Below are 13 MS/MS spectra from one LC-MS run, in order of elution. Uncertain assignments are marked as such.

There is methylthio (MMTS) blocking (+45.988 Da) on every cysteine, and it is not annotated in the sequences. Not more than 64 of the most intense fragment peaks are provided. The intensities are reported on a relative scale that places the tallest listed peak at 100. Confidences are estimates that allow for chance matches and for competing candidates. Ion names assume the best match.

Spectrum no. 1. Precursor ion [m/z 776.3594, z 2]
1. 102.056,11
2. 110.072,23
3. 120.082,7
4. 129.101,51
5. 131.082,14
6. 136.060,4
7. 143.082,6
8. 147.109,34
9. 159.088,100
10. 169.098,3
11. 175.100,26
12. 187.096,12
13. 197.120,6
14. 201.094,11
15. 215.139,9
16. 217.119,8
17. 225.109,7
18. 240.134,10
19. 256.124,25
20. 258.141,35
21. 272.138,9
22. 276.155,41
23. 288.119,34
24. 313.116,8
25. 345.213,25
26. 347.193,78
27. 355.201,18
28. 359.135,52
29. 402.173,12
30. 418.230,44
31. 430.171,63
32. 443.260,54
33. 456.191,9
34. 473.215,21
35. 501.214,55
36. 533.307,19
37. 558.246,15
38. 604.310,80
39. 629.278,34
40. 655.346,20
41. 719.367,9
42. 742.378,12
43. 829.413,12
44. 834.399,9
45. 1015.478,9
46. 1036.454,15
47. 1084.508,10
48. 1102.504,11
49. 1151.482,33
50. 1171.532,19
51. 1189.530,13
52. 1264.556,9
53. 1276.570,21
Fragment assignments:
443.26  y(4)
655.35  y(6)
742.38  y(7)
829.41  y(8)
1015.48  y(10)
1102.50  y(11)
1189.53  y(12)
1276.57  y(13)
129.10  y(1)-H2O
258.14  y(2)-NH3
1084.51  y(11)-H2O
1171.53  y(12)-H2O
Candidate: SSVSSSDASSPDPAQK with an M+2 precursor
Assignment confidence: confident
Modified residues: none; Elemental formula: C61H100N18O29; Calculated monoisotopic mass: 1548.6904 Da; Intensity explained: 21%

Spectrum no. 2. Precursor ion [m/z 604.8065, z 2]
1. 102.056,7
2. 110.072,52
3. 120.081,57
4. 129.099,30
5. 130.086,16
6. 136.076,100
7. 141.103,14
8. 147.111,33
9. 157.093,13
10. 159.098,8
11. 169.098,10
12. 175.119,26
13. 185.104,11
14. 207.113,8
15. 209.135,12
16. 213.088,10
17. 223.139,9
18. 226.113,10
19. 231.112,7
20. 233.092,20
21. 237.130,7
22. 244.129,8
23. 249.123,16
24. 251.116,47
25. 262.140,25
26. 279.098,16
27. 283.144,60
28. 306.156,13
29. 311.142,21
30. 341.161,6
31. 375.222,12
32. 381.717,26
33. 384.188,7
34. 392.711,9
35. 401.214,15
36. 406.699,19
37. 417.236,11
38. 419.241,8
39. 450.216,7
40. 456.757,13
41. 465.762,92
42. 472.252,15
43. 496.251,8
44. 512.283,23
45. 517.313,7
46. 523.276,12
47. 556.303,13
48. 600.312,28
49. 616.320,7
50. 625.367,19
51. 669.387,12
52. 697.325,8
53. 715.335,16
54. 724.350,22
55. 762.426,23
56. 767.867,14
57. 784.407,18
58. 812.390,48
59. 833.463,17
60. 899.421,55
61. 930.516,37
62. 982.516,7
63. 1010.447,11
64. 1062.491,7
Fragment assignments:
147.11  y(1)
262.14  y(2)
375.22  y(3)
512.28  y(4)
625.37  y(5)
762.43  y(6)
381.72  y(6)(2+)
833.46  y(7)
417.24  y(7)(2+)
930.52  y(8)
465.76  y(8)(2+)
523.28  y(9)(2+)
279.10  b(2)
697.33  b(6)
1062.49  b(9)
130.09  y(1)-NH3
244.13  y(2)-H2O
456.76  y(8)-H2O(2+)
141.10  PA-CO internal
169.10  PA internal
213.09  DP internal
306.16  PAH internal
419.24  PAHL internal
556.30  PAHLH internal
669.39  PAHLHL internal
110.07  imm H
136.08  imm Y
Candidate: YDPAHLHLDK
Assignment confidence: confident
Modified residues: none; Elemental formula: C55H81N15O16; Calculated monoisotopic mass: 1207.5986 Da; Intensity explained: 48%

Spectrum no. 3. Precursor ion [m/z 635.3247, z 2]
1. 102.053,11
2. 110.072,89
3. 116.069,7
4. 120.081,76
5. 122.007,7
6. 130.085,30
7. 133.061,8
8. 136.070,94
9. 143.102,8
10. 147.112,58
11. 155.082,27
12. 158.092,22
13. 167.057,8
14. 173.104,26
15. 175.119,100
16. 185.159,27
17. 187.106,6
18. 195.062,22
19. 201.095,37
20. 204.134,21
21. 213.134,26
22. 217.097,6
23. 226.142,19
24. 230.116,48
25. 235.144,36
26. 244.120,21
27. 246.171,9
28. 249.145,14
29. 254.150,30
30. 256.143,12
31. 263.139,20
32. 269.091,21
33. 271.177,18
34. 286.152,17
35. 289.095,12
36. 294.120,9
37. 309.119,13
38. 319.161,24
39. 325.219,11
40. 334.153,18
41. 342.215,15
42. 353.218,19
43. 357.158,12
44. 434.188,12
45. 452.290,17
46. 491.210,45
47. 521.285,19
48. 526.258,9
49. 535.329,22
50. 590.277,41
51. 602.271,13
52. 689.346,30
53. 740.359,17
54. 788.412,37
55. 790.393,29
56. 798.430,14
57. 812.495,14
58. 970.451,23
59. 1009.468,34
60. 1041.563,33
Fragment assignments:
147.11  y(1)
204.13  y(2)
319.16  y(3)
434.19  y(4)
491.21  y(5)
590.28  y(6)
689.35  y(7)
788.41  y(8)
1041.56  y(11)
521.29  y(11)(2+)
130.09  y(1)-NH3
187.11  y(2)-NH3
309.12  b(3)-NH3
254.15  PGV internal
353.22  PGVV internal
Candidate: NNPGVVVVGN[Deamidated]DGK
Assignment confidence: confident
Modified residues: deamidation on N10; Elemental formula: C53H88N16O20; Calculated monoisotopic mass: 1268.6361 Da; Intensity explained: 28%

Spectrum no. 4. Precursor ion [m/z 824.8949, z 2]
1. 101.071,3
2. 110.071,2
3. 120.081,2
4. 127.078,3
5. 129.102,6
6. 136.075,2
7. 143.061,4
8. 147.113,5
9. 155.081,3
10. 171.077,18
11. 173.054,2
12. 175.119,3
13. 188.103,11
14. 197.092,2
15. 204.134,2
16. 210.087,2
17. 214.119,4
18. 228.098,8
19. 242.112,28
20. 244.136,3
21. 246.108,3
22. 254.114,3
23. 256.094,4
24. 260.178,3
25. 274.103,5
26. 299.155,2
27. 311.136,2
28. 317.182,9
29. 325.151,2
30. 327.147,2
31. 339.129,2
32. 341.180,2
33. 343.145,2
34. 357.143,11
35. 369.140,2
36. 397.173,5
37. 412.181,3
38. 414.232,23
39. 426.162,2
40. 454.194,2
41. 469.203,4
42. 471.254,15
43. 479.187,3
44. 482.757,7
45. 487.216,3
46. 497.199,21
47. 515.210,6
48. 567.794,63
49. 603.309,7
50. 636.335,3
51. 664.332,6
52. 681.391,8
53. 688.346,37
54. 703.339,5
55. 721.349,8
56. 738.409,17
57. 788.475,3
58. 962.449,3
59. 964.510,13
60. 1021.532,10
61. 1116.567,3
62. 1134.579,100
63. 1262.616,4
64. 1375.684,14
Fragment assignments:
147.11  y(1)
204.13  y(2)
317.18  y(3)
414.23  y(4)
471.25  y(5)
681.39  y(7)
738.41  y(8)
964.51  y(10)
482.76  y(10)(2+)
1021.53  y(11)
1134.58  y(12)
567.79  y(12)(2+)
603.31  y(13)(2+)
1375.68  y(15)
688.35  y(15)(2+)
173.05  b(2)
274.10  b(3)
515.21  b(6)
129.10  y(1)-H2O
1116.57  y(12)-H2O
256.09  b(3)-H2O
369.14  b(4)-H2O
426.16  b(5)-H2O
497.20  b(6)-H2O
246.11  a(3)
487.22  a(6)
155.08  GP internal
171.08  P[Oxidation]G internal
242.11  P[Oxidation]GA internal
325.15  GPP[Oxidation]G internal
397.17  P[Oxidation]GPE internal
412.18  P[Oxidation]GAP[Oxidation]G internal
454.19  P[Oxidation]GPEG internal
Candidate: DGTP[Oxidation]GAP[Oxidation]GPEGPLGPP[Oxidation]GK
Assignment confidence: leaning

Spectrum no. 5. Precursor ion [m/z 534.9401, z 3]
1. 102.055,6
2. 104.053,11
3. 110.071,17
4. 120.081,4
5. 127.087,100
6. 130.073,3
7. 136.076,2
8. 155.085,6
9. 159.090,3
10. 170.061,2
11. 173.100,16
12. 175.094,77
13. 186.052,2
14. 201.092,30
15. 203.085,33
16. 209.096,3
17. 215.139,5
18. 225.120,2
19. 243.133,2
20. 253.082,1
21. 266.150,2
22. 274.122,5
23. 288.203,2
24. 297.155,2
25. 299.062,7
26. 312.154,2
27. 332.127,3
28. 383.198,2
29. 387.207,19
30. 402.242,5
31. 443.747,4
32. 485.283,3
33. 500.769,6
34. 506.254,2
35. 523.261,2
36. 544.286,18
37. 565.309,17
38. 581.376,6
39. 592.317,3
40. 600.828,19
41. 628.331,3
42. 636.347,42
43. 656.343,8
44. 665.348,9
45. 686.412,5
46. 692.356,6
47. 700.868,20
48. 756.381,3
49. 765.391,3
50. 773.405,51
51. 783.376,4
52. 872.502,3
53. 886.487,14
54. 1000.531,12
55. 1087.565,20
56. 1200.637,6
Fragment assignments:
288.20  y(2)
402.24  y(3)
565.31  y(4)
636.35  y(5)
773.41  y(6)
387.21  y(6)(2+)
886.49  y(7)
443.75  y(7)(2+)
1000.53  y(8)
500.77  y(8)(2+)
1087.57  y(9)
544.29  y(9)(2+)
600.83  y(10)(2+)
665.35  y(11)(2+)
700.87  y(12)(2+)
203.09  b(2)
274.12  b(3)
756.38  y(6)-NH3
592.32  y(10)-NH3(2+)
656.34  y(11)-H2O(2+)
692.36  y(12)-NH3(2+)
215.14  EL-CO internal
243.13  EL internal
332.13  MAE internal
102.06  imm E
104.05  imm M
110.07  imm H
136.08  imm Y
Candidate: AMAELSNLHAYNLR
Assignment confidence: confident
Modified residues: none; Elemental formula: C69H111N21O21S; Calculated monoisotopic mass: 1601.7984 Da; Intensity explained: 54%

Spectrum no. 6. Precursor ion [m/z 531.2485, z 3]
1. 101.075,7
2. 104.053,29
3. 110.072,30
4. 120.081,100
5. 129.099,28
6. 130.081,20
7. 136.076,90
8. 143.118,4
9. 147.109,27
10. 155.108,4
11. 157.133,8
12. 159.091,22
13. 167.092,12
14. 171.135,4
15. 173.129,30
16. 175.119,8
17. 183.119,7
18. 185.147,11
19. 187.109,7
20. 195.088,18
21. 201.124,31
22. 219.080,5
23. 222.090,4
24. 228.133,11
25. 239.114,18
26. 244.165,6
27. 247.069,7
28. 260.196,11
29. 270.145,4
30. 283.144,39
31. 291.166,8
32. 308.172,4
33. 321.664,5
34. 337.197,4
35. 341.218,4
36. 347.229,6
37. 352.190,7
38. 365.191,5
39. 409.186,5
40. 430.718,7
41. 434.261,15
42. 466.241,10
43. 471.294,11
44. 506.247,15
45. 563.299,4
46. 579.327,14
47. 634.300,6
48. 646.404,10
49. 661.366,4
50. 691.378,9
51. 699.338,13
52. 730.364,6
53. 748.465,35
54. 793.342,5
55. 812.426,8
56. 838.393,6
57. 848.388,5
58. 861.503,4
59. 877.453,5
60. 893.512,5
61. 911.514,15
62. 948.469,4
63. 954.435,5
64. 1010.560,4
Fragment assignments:
260.20  y(2)
409.19  y(3)
506.25  y(4)
634.30  y(6)
838.39  y(8)
793.34  b(8)-NH3
228.13  GLG internal
308.17  LGH internal
365.19  GLGH internal
104.05  imm M
110.07  imm H
120.08  imm F
Candidate: MGLGHEQGFGAPCLK with an M+1 precursor
Assignment confidence: leaning

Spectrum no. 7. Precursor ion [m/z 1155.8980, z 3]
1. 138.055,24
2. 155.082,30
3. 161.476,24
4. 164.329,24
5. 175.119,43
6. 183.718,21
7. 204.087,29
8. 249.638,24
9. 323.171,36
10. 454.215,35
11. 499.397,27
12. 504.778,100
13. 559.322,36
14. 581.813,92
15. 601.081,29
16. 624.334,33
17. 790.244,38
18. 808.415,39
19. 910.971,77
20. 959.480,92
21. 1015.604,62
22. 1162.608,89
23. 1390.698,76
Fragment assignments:
175.12  y(1)
559.32  y(5)
504.78  y(10)(2+)
1162.61  y(12)
581.81  y(12)(2+)
1390.70  y(14)
808.42  y(17)(2+)
155.08  PG internal
323.17  APGP internal
Candidate: VGSDATEDVPNGLAAPGPAEPGAPMPGPPPASPTSVR with an M+2 precursor
Assignment confidence: doubtful
Other contenders: VGSDATEDVPN[Deamidated]GLAAPGPAEPGAPMPGPPPASPTSVR with an M+1 precursor (doubtful)

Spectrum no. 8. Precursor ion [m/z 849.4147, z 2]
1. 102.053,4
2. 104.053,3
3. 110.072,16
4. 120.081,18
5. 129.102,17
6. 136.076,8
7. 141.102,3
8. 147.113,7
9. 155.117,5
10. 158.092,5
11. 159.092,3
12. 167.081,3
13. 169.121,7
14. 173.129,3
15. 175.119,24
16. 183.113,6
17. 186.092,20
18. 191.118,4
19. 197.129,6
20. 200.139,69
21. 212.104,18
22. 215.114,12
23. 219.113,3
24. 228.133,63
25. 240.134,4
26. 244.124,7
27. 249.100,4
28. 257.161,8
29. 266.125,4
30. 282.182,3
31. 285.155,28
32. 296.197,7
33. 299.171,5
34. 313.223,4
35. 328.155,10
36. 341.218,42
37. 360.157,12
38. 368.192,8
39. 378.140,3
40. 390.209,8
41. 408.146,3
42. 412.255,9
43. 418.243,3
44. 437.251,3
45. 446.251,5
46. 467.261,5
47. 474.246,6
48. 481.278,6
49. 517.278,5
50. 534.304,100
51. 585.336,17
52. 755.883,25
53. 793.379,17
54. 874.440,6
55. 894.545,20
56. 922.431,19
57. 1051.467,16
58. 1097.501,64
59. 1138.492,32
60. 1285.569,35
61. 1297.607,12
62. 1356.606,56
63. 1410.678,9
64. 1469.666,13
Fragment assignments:
175.12  y(1)
437.25  y(3)
534.30  y(4)
793.38  y(7)
922.43  y(8)
1051.47  y(9)
1138.49  y(10)
1285.57  y(11)
1356.61  y(12)
228.13  b(2)
341.22  b(3)
412.26  b(4)
158.09  y(1)-NH3
257.16  y(2)-NH3
517.28  y(4)-NH3
200.14  a(2)
313.22  a(3)
191.12  AF-CO internal
219.11  AF internal
120.08  imm F
136.08  imm Y
Candidate: NLIAFSEEGSDPYVR with an M+1 precursor
Assignment confidence: confident
Modified residues: none; Elemental formula: C75H113N19O26; Calculated monoisotopic mass: 1695.8104 Da; Intensity explained: 56%

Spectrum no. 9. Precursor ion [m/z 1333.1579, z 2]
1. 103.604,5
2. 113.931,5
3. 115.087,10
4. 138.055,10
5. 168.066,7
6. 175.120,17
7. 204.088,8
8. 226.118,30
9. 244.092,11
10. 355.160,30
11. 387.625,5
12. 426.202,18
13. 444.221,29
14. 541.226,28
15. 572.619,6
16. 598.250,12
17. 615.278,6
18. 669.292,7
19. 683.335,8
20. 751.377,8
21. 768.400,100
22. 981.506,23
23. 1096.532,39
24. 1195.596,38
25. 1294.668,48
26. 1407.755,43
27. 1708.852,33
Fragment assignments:
175.12  y(1)
444.22  y(4)
768.40  y(7)
981.51  y(9)
1096.53  y(10)
1195.60  y(11)
1294.67  y(12)
1407.76  y(13)
244.09  b(2)
598.25  b(5)
669.29  b(6)
426.20  y(4)-H2O
751.38  y(7)-NH3
226.12  QP internal
355.16  PQE internal
541.23  PQEAD internal
Candidate: DQPQEADGIDSVIVVDNVPQVGPDR with an M+3 precursor
Assignment confidence: fairly confident
Modified residues: none; Elemental formula: C112H180N32O43; Calculated monoisotopic mass: 2661.2882 Da; Intensity explained: 82%

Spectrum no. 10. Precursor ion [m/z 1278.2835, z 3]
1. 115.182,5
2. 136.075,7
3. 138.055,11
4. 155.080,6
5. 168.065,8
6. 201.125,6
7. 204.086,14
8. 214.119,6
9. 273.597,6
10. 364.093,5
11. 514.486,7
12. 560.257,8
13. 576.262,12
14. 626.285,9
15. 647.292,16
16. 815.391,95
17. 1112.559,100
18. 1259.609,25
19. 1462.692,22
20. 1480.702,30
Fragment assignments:
576.26  y(5)
647.29  y(6)
815.39  y(8)
1112.56  y(11)
1259.61  y(12)
560.26  b(5)
1480.70  b(15)
1462.69  b(15)-H2O
155.08  PG internal
201.13  SL internal
214.12  VN internal
136.08  imm Y
Candidate: SWANTKPGGQDGPALPVNSYFQQEFPSLPAAGDQEK with an M+1 precursor
Assignment confidence: tentative

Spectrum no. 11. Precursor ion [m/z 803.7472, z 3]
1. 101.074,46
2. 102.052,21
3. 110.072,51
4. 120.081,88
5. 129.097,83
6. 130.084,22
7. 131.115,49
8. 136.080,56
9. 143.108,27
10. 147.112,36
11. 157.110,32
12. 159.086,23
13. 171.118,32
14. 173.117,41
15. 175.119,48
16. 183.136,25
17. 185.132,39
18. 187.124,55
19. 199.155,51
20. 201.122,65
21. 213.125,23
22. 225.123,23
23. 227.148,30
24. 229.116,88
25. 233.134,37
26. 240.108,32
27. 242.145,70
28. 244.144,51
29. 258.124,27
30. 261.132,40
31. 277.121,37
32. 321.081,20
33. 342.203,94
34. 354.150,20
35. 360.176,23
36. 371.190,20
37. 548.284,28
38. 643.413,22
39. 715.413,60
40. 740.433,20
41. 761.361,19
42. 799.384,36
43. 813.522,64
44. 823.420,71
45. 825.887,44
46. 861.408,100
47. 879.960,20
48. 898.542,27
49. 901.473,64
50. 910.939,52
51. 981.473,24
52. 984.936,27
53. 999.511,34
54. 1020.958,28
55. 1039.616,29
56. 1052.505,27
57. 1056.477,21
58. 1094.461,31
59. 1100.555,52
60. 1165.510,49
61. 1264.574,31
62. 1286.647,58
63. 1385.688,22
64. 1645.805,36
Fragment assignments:
147.11  y(1)
643.41  y(6)
813.52  y(8)
201.12  y(2)-NH3
879.96  y(18)-H2O(2+)
120.08  imm F
Candidate: QQNPYGGFASTQDTVVALQALAK with an M+2 precursor
Assignment confidence: tentative

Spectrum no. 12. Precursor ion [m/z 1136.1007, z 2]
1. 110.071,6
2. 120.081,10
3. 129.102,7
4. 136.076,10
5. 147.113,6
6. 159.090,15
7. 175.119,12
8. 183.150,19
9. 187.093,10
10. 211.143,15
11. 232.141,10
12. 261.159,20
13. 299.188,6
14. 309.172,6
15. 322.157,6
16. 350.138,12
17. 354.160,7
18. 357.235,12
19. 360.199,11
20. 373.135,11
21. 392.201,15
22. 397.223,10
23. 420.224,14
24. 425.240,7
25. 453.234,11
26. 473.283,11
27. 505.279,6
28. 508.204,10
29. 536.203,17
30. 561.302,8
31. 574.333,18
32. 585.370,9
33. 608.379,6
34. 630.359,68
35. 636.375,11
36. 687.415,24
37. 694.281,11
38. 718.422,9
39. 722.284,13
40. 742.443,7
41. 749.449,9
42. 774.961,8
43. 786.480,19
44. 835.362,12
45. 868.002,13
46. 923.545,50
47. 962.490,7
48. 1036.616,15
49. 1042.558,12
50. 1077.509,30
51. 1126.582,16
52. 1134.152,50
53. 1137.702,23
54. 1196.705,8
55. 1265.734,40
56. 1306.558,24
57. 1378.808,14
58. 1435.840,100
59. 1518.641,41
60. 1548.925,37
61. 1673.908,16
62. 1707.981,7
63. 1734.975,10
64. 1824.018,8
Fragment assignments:
175.12  y(1)
232.14  y(2)
360.20  y(3)
473.28  y(4)
574.33  y(5)
687.42  y(6)
786.48  y(7)
923.55  y(8)
1036.62  y(9)
1265.73  y(11)
1378.81  y(12)
1435.84  y(13)
718.42  y(13)(2+)
1548.93  y(14)
774.96  y(14)(2+)
1734.98  y(15)
868.00  y(15)(2+)
1042.56  y(18)(2+)
373.14  b(4)
536.20  b(5)
722.28  b(6)
835.36  b(7)
508.20  a(5)
694.28  a(6)
1126.58  prec-H2O(2+)
350.14  GEY internal
110.07  imm H
136.08  imm Y
159.09  imm W
Candidate: ADGEYWLGLQTIHVLTLQGR with an M+1 precursor
Assignment confidence: confident
Modified residues: none; Elemental formula: C103H160N28O30; Calculated monoisotopic mass: 2269.1855 Da; Intensity explained: 51%

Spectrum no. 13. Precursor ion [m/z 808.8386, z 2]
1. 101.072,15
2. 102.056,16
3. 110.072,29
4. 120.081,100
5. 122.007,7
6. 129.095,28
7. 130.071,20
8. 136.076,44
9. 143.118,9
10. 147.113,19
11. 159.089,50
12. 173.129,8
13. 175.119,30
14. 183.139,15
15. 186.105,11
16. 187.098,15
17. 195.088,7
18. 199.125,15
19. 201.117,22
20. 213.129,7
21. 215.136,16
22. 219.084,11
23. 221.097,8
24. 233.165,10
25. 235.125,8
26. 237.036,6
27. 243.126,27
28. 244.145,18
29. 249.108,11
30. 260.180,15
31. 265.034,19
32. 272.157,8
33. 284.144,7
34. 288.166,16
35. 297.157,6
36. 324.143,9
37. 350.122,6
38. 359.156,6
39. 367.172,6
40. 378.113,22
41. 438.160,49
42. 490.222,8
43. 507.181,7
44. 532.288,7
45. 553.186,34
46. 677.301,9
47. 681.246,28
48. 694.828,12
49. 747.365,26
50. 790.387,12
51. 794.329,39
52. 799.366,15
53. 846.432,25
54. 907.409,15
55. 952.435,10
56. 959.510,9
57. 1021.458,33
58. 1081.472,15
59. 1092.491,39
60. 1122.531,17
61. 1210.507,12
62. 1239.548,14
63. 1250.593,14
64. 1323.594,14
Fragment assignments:
175.12  y(1)
438.16  y(4)
553.19  y(5)
681.25  y(6)
794.33  y(7)
907.41  y(8)
1021.46  y(9)
1092.49  y(10)
265.03  b(2)
378.11  b(3)
122.01  a(1)
237.04  a(2)
350.12  a(3)
101.07  imm Q
120.08  imm F
Candidate: CDLFANLLQN[Deamidated]GCGR
Assignment confidence: confident
Modified residues: deamidation on N10; Elemental formula: C65H105N19O21S4; Calculated monoisotopic mass: 1615.6615 Da; Intensity explained: 38%

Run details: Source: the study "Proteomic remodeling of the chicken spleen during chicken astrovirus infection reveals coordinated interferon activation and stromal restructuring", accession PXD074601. The sample was sourced from Gallus gallus. The study asks how chicken astrovirus infection, linked to white chick syndrome, changes the spleen proteome. Twenty-one-day-old specific-pathogen-free White Leghorn chickens were orally infected with the virus or given PBS, and spleens taken 4 days later were compared by label-free quantitative proteomics and integrated with earlier RNA-seq data. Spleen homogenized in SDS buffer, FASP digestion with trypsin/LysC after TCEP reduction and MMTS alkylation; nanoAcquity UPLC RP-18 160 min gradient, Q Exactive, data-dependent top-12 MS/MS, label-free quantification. Protease for the digest: trypsin. Data were collected on Q Exactive.